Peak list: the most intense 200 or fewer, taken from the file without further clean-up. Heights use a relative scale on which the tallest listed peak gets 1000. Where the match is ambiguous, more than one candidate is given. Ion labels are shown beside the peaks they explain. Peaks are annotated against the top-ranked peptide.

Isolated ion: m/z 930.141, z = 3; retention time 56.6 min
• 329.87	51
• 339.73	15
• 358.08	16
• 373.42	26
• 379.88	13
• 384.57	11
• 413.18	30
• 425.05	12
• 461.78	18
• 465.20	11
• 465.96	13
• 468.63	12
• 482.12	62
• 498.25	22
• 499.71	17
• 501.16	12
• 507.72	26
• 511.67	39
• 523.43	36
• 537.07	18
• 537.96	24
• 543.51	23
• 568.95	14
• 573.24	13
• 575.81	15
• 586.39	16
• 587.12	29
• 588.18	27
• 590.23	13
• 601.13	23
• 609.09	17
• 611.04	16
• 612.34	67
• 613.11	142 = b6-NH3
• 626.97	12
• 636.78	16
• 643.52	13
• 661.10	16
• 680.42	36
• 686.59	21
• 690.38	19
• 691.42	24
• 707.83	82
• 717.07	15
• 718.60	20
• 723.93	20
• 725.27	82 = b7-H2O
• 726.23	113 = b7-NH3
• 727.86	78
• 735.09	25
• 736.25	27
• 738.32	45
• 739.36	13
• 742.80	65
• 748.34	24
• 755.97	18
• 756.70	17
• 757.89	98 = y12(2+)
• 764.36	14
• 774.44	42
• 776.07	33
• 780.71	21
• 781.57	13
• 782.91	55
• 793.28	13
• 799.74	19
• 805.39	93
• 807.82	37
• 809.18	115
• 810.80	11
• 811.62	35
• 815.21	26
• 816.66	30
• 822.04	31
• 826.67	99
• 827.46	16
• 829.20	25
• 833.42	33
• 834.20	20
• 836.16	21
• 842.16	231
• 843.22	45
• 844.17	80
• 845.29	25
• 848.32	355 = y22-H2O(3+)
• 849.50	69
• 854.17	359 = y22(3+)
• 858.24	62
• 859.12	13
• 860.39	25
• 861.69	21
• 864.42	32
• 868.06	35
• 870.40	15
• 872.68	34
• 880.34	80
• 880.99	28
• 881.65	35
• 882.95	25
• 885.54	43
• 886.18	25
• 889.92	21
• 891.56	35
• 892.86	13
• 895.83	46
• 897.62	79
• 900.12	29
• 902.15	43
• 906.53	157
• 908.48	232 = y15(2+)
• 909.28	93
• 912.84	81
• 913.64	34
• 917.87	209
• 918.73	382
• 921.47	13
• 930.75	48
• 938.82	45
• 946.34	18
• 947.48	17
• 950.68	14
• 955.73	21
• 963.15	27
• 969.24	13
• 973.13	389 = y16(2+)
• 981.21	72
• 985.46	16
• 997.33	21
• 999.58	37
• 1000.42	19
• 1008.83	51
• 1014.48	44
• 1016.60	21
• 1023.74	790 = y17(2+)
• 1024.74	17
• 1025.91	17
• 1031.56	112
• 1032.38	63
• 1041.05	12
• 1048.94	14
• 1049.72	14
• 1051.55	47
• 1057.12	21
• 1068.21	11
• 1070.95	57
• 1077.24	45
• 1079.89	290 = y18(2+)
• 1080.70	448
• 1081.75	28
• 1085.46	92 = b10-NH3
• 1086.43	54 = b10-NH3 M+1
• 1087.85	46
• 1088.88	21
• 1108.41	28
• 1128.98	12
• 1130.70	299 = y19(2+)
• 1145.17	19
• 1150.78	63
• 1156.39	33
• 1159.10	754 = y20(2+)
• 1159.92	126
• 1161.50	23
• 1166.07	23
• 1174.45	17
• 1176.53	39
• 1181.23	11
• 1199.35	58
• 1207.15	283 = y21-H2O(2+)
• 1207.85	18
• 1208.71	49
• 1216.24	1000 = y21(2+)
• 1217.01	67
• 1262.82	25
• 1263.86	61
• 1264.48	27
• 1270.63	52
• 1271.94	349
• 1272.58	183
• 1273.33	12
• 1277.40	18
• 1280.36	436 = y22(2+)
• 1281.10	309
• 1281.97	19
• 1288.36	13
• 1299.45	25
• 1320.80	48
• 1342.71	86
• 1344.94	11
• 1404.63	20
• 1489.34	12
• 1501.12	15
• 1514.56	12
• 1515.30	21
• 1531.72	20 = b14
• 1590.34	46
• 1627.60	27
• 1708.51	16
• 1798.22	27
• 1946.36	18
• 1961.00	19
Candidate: DLENGTLTEETAQEIVDHFVMKLR (90%)
Formula: C120H194N32O42S | Intensity explained: 42% | Backbone bonds with an ion: 10 of 23 | Source protein: Formate acetyltransferase (C8U37_10827, A0A2T5IKY9) | Residues: 279-302 | Measured neutral mass: 2787.401 Da

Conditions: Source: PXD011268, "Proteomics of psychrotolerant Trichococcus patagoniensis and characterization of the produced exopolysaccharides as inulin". Organism: Trichococcus patagoniensis. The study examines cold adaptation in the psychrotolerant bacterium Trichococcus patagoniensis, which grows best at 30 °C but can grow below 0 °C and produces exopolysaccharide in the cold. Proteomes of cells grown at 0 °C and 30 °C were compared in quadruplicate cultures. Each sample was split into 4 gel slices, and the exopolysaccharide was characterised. Conditions of this sample: strain: DSM 18806T; material: cells; treatment: growth at 0 °C; extract: French press lysate, in-gel tryptic digest; fraction: gel slice b. For digestion, trypsin was used. Instrument: LTQ Orbitrap, CID. Fragments were measured at unit resolution, so match them within 0.5 m/z.